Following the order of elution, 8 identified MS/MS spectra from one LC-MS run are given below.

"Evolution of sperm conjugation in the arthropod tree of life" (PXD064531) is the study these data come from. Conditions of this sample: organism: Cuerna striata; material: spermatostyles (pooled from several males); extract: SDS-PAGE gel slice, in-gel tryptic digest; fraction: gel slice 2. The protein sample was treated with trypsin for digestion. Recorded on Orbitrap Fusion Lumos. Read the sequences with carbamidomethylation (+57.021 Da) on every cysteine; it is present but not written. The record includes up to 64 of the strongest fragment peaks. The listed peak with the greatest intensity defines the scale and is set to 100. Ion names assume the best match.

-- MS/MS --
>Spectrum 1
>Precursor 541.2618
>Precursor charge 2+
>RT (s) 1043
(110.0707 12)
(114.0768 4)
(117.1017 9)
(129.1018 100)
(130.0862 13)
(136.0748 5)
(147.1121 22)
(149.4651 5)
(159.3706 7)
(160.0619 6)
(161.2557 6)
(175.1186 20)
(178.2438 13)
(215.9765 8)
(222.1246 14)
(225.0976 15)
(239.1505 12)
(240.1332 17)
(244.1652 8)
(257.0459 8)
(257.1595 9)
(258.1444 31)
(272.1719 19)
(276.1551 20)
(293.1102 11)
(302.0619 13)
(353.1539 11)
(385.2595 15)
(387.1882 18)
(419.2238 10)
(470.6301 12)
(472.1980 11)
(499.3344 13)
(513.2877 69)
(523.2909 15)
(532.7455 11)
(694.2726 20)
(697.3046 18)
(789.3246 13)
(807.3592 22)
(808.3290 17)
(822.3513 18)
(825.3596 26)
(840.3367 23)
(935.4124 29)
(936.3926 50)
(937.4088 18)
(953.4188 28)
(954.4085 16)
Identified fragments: 129.1018 is y1-H2O, 130.0862 is y1-NH3, 136.0748 is Y immonium, 147.1121 is y1, 239.1505 is b2-H2O, 240.1332 is b2-NH3, 257.1595 is b2, 258.1444 is y2-H2O, 276.1551 is y2, 387.1882 is y3-H2O, 532.7455 is p-NH3^2, 697.3046 is y5, 807.3592 is y6-H2O, 808.3290 is y6-NH3, 825.3596 is y6, 935.4124 is b7, 936.3926 is y7-NH3, 953.4188 is y7
Plausible peptides:
  KQQEYEEK 0.99

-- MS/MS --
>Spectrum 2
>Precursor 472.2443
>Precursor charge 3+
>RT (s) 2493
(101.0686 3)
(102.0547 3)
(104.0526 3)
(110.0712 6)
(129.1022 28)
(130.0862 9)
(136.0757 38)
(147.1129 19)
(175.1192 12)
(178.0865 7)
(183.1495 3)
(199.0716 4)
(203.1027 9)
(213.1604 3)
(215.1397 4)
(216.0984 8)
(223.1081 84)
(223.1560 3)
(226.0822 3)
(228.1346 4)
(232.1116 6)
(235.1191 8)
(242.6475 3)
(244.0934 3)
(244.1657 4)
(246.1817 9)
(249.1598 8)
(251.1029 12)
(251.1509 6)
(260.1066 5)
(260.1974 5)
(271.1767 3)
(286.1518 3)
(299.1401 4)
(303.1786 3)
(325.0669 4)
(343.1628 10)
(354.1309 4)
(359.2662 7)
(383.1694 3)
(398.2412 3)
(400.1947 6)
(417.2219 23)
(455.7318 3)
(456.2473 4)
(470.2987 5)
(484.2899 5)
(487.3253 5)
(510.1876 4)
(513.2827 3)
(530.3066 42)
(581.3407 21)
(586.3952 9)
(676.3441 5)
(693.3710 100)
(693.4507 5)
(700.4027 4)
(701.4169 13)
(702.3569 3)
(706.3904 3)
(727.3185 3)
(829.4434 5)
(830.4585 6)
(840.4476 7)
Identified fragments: 104.0526 is M immonium, 110.0712 is H immonium, 129.1022 is y1-H2O, 130.0862 is y1-NH3, 147.1129 is y1, 242.6475 is y4^2, 455.7318 is y8-H2O^2, 484.2899 is y4, 581.3407 is y5
Plausible peptides:
  KVCVMTDPHLSK 0.90

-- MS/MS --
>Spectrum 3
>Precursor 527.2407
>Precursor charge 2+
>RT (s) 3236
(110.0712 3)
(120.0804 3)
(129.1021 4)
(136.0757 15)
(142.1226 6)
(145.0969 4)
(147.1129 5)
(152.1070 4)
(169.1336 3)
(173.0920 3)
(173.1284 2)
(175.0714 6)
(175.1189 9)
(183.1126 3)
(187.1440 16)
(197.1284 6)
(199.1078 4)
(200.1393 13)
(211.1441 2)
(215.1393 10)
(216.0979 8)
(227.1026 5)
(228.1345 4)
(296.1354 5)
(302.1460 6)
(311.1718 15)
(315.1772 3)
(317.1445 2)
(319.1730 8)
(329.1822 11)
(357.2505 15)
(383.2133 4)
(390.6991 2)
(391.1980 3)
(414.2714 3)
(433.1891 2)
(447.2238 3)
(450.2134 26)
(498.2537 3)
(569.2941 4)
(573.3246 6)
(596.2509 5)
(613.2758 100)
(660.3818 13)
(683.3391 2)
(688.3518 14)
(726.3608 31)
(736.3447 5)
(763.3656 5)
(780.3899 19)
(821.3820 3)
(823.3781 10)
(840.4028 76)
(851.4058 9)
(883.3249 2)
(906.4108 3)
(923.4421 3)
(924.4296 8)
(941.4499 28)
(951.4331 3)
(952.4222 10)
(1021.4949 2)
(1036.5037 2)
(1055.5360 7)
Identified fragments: 129.1021 is y1-H2O, 136.0757 is Y immonium, 147.1129 is y1, 175.0714 is a2, 357.2505 is y3, 573.3246 is y5, 688.3518 is y6
Plausible peptides:
  DSYDTDPLK 0.90
Probably mixed in: LTNIYMSGR (2+, m/z 527.77): 175.1189 is y1, 215.1393 is b2, 319.1730 is y3, 329.1822 is b3, 450.2134 is y4, 613.2758 is y5, 726.3608 is y6, 840.4028 is y7, 941.4499 is y8

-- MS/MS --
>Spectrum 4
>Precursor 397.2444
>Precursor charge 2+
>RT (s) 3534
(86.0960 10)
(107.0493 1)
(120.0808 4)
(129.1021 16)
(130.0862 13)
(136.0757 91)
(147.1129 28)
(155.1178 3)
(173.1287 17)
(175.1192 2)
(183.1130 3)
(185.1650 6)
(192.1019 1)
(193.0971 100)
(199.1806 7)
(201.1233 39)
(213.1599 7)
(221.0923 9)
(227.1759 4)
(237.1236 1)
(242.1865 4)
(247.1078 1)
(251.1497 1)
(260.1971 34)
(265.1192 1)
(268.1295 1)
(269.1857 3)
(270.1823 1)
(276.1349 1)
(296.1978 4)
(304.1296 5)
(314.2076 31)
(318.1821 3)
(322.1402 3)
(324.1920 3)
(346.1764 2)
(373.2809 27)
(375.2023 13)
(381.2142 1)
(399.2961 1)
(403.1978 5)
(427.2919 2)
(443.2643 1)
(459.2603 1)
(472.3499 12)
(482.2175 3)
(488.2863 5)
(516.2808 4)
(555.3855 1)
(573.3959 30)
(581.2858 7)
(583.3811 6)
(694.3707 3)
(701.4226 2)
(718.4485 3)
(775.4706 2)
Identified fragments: 86.0960 is L/I immonium, 129.1021 is y1-H2O, 130.0862 is y1-NH3, 136.0757 is Y immonium, 147.1129 is y1, 173.1287 is internal TV-CO, 183.1130 is internal TV-H2O, 185.1650 is internal VL-CO, 193.0971 is a2, 199.1806 is internal LL-CO, 201.1233 is internal TV, 213.1599 is internal VL, 221.0923 is b2, 227.1759 is internal LL, 237.1236 is internal YT-CO, 242.1865 is y2-H2O, 247.1078 is internal YT-H2O, 260.1971 is y2, 265.1192 is internal YT, 296.1978 is internal TVL-H2O, 304.1296 is b3-H2O, 314.2076 is internal TVL, 322.1402 is b3, 373.2809 is y3, 403.1978 is b4-H2O, 427.2919 is internal TVLL, 472.3499 is y4, 516.2808 is b5-H2O, 555.3855 is y5-H2O, 573.3959 is y5, 718.4485 is y6-H2O
Plausible peptides:
  GYTVLLK 0.98

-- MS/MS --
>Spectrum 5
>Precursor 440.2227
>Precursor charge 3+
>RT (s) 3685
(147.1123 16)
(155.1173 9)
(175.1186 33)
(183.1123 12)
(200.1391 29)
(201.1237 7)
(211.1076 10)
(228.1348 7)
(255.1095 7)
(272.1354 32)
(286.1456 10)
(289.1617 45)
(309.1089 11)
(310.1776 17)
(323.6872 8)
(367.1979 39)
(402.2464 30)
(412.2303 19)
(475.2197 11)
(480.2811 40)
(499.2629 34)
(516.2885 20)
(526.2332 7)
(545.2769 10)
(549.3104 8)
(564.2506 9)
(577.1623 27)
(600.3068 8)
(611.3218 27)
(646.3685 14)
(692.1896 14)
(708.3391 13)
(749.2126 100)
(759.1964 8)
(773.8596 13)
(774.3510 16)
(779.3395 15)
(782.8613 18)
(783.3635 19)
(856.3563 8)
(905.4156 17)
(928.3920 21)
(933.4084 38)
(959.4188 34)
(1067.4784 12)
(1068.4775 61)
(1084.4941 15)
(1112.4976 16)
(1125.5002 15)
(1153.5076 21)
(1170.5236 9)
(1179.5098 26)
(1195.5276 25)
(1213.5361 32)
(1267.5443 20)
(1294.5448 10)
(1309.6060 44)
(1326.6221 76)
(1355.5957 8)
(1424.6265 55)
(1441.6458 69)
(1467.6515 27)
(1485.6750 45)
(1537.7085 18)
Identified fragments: 147.1123 is y1, 310.1776 is y2, 367.1979 is y3, 480.2811 is y4, 545.2769 is b5, 611.3218 is y5, 708.3391 is b6
Plausible peptides:
  MKGEVYMLGYK 0.90

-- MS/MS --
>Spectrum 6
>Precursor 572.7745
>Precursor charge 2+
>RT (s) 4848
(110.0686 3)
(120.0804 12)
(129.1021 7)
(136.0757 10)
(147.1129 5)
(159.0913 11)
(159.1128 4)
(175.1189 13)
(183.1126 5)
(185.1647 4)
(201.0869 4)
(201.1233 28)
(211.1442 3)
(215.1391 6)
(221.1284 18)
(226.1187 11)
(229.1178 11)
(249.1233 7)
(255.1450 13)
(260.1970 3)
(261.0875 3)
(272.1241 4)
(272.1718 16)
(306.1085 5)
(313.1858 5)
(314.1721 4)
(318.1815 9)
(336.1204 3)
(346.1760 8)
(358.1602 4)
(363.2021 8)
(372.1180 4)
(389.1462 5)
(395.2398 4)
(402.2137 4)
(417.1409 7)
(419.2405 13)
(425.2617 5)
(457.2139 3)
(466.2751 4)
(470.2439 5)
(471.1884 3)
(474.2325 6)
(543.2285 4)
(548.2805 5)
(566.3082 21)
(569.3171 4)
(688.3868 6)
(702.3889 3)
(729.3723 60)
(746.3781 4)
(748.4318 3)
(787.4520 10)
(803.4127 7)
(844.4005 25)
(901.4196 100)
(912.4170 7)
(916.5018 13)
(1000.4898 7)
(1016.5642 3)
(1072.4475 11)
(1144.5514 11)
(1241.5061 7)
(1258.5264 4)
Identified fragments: 120.0804 is F immonium, 136.0757 is Y immonium, 175.1189 is y1, 226.1187 is b3-H2O, 255.1450 is y2-NH3, 272.1241 is internal VGD, 272.1718 is y2, 336.1204 is internal GDY, 402.2137 is y3-NH3, 419.2405 is y3, 566.3082 is y4, 729.3723 is y5, 844.4005 is y6, 901.4196 is y7, 1000.4898 is y8
Plausible peptides:
  GSVGDYFFPR 0.99

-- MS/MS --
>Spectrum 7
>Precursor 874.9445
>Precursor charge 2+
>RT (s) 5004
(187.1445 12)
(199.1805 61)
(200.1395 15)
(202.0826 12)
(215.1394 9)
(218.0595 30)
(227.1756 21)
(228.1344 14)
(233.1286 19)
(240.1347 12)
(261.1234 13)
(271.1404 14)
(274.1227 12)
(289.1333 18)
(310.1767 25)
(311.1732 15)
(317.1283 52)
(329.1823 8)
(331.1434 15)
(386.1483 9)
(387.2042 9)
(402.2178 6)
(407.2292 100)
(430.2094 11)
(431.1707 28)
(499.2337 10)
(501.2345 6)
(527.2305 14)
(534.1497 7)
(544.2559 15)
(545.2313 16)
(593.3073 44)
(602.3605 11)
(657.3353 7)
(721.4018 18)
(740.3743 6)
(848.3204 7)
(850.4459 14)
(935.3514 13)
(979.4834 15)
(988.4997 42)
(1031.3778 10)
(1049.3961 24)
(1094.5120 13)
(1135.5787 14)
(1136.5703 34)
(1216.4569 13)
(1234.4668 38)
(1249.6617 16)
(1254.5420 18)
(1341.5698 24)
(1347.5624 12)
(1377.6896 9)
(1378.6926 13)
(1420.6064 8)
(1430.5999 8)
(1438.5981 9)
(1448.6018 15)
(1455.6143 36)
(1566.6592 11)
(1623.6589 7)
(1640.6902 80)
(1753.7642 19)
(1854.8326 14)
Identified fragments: 202.0826 is b2, 501.2345 is b5, 602.3605 is y5, 988.4997 is y9, 1135.5787 is y10, 1377.6896 is y12, 1378.6926 is y12 iso1
Plausible peptides:
  SNAVEIFPSSDSNLIR 0.90
Probably mixed in: ILCGVNITLGQNSCDEEKWPYK (3+, m/z 875.42): 227.1756 is b2, 310.1767 is y2, 387.2042 is b3, 407.2292 is y3, 593.3073 is y4, 657.3353 is b6, 721.4018 is y5, 850.4459 is y6, 979.4834 is y7, 1094.5120 is y8, 1254.5420 is y9, 1341.5698 is y10, 1455.6143 is y11, 1640.6902 is y13, 1854.8326 is y15

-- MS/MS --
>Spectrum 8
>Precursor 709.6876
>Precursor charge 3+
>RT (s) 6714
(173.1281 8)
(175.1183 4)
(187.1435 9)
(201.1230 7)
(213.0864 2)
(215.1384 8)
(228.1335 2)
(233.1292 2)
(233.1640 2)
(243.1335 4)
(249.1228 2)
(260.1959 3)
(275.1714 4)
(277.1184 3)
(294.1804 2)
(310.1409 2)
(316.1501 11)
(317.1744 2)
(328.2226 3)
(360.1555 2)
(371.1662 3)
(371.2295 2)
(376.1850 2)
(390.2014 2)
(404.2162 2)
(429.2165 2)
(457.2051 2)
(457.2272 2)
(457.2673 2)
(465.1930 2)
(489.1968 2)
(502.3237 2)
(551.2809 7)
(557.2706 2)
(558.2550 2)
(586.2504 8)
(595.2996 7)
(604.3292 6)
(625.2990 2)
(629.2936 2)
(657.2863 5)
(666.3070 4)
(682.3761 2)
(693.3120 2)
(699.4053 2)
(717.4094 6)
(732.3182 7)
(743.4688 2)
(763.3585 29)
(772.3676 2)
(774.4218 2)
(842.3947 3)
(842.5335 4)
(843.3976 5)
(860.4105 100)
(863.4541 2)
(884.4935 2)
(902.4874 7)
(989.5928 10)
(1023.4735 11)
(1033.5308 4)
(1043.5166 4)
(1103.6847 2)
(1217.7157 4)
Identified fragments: 187.1435 is a2, 213.0864 is internal PD, 215.1384 is b2, 243.1335 is internal IE, 249.1228 is internal EF-CO, 275.1714 is y3, 277.1184 is internal EF, 310.1409 is internal PPD, 328.2226 is b3, 360.1555 is internal PDF, 390.2014 is internal IEF, 404.2162 is y4, 457.2051 is internal PPDF, 457.2673 is b4, 489.1968 is internal PDFE, 551.2809 is y5, 586.2504 is internal PPDFE, 604.3292 is b5, 657.2863 is internal PPDFEA, 666.3070 is y6, 699.4053 is b6-H2O, 717.4094 is b6, 763.3585 is y7, 842.3947 is y8-H2O, 843.3976 is y8-NH3, 860.4105 is y8, 884.4935 is b8-H2O, 902.4874 is b8, 1023.4735 is y9, 1033.5308 is b9
Plausible peptides:
  TLIEFLGQMAYPPDFEAGK 0.99
Probably mixed in: SLDLFVQLIEIK (2+, m/z 709.42): 201.1230 is b2, 260.1959 is y2, 316.1501 is b3, 502.3237 is y4, 842.5335 is y7, 989.5928 is y8, 1217.7157 is y10